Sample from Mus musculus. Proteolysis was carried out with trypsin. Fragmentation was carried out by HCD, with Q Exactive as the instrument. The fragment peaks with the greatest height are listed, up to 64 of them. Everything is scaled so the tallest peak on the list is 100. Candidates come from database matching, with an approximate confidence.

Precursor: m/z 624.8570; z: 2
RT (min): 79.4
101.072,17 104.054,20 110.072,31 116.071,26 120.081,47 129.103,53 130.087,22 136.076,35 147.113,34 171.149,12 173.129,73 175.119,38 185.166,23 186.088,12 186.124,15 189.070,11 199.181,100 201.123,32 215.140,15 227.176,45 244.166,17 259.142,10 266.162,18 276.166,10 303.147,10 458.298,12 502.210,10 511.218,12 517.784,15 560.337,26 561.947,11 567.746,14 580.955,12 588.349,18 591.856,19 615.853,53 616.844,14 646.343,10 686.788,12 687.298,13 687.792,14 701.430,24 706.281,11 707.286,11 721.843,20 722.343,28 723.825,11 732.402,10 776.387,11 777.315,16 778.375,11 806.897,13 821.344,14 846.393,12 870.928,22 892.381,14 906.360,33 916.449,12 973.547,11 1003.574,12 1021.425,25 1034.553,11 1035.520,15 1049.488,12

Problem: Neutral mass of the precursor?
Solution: The expression (m/z − 1.00728) × 2 evaluates to 1247.699 Da.

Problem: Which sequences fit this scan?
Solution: EVYRLALQTR (very strong)

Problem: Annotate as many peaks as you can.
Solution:
ion	m/z
y1+	175.119
y2+	276.166
y5+	588.349
y6+	701.430
y9++	560.337
b6+	732.402
b8+	973.547
y2-NH3+	259.142
y8-NH3+	1003.574
a2+	201.123
parent-H2O++	615.853
immonium Q	101.072
immonium Y	136.076

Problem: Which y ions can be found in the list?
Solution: y1, y2, y5, y6 and y9.

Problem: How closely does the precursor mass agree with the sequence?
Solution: Computed m/z 624.8566, giving +0.7 ppm error.